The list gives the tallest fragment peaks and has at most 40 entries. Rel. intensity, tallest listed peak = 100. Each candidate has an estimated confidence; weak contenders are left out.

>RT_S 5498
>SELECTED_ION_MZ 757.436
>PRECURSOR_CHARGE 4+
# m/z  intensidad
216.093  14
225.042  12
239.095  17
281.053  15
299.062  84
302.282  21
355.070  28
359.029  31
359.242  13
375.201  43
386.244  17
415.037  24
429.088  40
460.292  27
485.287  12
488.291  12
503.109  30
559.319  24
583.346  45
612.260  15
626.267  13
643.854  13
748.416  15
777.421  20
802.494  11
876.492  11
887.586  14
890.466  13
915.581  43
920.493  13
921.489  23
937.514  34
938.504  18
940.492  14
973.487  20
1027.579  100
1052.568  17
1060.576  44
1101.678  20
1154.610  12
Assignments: y5 = 559.319, y7 +FA = 777.421, y8 +V = 876.492, y10 +PS = 1060.576, b8 = 802.494, b9 +L = 915.581, a9 = 887.586
Sequence: AGRPPLPILPPPPPTPGPTLPSVFAPSLSR, probability 60%
Measured neutral mass: 3025.715 Da

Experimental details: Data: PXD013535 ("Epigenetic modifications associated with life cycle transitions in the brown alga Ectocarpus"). The sample was obtained from Ectocarpus siliculosus. The sample: strain: Ec32; material: histones from isolated nuclei; extract: acid-extracted histones, SDS-PAGE gel band, protease digest. The enzyme used for digestion was trypsin. Tandem mass spectra were obtained on Q Exactive HF-X by means of HCD fragmentation.